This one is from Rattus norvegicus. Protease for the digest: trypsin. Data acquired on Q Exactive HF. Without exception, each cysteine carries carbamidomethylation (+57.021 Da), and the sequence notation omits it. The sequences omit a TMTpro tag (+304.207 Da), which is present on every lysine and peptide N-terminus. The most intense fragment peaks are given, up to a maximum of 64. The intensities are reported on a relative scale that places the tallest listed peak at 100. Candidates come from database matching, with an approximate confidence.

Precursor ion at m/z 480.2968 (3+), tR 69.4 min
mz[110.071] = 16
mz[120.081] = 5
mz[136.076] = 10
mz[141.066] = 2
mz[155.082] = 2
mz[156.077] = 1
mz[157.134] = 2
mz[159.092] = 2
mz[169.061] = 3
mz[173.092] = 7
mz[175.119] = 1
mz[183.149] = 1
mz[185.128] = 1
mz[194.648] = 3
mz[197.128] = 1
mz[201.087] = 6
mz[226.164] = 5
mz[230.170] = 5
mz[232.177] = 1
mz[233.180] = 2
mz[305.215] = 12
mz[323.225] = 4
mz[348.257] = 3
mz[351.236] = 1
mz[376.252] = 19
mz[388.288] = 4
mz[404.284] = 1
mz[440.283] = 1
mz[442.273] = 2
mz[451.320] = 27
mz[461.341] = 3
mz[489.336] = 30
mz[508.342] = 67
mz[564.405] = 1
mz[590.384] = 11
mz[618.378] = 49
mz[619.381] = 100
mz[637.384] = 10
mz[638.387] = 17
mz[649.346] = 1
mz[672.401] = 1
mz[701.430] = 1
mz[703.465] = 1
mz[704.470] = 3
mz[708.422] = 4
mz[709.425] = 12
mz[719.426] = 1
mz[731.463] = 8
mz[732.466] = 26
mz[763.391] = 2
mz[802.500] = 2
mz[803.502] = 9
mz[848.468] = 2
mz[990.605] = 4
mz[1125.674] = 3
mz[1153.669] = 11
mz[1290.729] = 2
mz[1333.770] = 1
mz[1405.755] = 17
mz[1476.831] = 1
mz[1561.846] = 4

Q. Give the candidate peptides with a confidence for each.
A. ALEIAEGK
Reliability: secure
Also possible: n/a

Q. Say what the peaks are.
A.
y2 508.342
b3 618.378
b2 489.336
y1 451.320
b1 376.252
cleaved tag 305.215
a3 590.384
y3 637.384
y5-H2O 803.502
b4 731.463
int. AE-CO 173.092
int. AE 201.087
y1++ 226.164
y4 708.422
a1 348.257
a2 461.341
b5 802.500
int. IA-CO 157.134
a4 703.465
int. IA 185.128

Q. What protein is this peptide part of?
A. Glycogen debranching enzyme (Agl, A6HVA9), residues 1400 to 1407.

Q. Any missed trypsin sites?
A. Missed sites: 0.